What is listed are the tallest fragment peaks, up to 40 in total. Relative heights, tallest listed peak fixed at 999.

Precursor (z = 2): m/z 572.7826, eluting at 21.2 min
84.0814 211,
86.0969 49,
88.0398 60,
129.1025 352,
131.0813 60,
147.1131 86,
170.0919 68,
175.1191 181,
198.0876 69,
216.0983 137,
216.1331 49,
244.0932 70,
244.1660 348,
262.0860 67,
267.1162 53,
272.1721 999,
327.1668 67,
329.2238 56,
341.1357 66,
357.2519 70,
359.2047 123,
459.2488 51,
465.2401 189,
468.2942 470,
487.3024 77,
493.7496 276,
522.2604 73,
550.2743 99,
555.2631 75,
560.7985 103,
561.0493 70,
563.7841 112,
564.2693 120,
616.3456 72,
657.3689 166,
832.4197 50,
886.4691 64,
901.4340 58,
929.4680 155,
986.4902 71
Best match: [Carbamidomethyl]-TGPSEEKPSR
Chance of being right: 85%
Alternatives: anything else, probability 15%
Modified residues: carbamidomethylation on the N-terminus
Elemental formula: C46H77N15O19
Theoretical neutral mass: 1143.5520 Da
Error: -1.2 ppm
Bond coverage: 7 of 9
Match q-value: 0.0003
Interpreted peaks:
84.0814 211 Imm-K-NH3,
86.0969 49 unknown,
88.0398 60 unknown,
129.1025 352 unknown,
131.0813 60 a1,
147.1131 86 unknown,
170.0919 68 unknown,
175.1191 181 y1,
198.0876 69 b2-H2O,
216.0983 137 b2,
216.1331 49 unknown,
244.0932 70 unknown,
244.1660 348 unknown,
262.0860 67 unknown,
267.1162 53 unknown,
272.1721 999 unknown,
327.1668 67 unknown,
329.2238 56 unknown,
341.1357 66 unknown,
357.2519 70 unknown,
359.2047 123 y3,
459.2488 51 unknown,
465.2401 189 y8++,
468.2942 470 unknown,
487.3024 77 y4,
493.7496 276 y9++,
522.2604 73 unknown,
550.2743 99 unknown,
555.2631 75 unknown,
560.7985 103 unknown,
561.0493 70 unknown,
563.7841 112 prec-H2O++,
564.2693 120 prec-NH3++,
616.3456 72 y5,
657.3689 166 unknown,
832.4197 50 y7,
886.4691 64 unknown,
901.4340 58 unknown,
929.4680 155 y8,
986.4902 71 y9

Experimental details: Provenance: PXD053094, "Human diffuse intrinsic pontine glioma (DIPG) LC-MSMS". The sample under study is from Homo sapiens. The sample: material: anti-Flag immunoprecipitate from whole-cell lysate; extract: Flag affinity pull-down, SDS-PAGE gel bands. Peptides were generated by digestion with trypsin. The measurements used Q Exactive HF as the mass spectrometer and HCD for fragmentation.